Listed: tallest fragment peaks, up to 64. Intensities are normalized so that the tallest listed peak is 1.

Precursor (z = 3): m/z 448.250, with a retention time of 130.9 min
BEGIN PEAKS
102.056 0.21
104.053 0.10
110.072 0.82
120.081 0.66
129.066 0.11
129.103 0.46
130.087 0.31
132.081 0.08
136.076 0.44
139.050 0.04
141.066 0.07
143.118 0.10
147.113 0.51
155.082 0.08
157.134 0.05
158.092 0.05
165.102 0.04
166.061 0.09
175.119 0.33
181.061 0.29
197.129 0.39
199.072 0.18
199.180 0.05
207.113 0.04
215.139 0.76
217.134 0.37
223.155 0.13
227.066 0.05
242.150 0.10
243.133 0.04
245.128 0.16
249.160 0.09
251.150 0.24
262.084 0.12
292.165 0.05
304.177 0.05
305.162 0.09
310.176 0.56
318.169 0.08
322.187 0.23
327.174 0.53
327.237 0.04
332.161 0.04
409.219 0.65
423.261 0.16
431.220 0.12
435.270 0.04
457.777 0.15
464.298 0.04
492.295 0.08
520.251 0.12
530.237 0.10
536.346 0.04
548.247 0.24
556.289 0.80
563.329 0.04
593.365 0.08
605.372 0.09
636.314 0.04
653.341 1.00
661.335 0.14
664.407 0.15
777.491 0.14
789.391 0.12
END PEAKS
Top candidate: EDAIHLAGLIYK (0.99)
Chemical formula: C62H99N15O18
Monoisotopic mass: 1341.7293 Da
Measured neutral mass: 1341.728 Da
Residues the ladder does not order: E1-I4
Interpreted peaks:
102.06	a1+
110.07	imm. H
129.10	y1-H2O+
130.09	y1-NH3+
136.08	imm. Y
147.11	y1+
227.07	b2-H2O+
242.15	int. LAG
292.17	y2-H2O+
310.18	y2+
322.19	int. AIH
423.26	y3+
435.27	int. AIHL
457.78	y8++
536.35	y4+
548.25	b5-H2O+
593.37	y5+
661.34	b6-H2O+
664.41	y6+
777.49	y7+
789.39	b8-H2O+

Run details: The sample material stems from Homo sapiens. Experimental condition: material: colon mucosa biopsy (sigmoid); clinical group: ulcerative colitis (non-inflamed tissue); method: nanoLC C18, Q Exactive Plus, positive DDA, label-free. Digestion was done with trypsin. Fragmentation = HCD.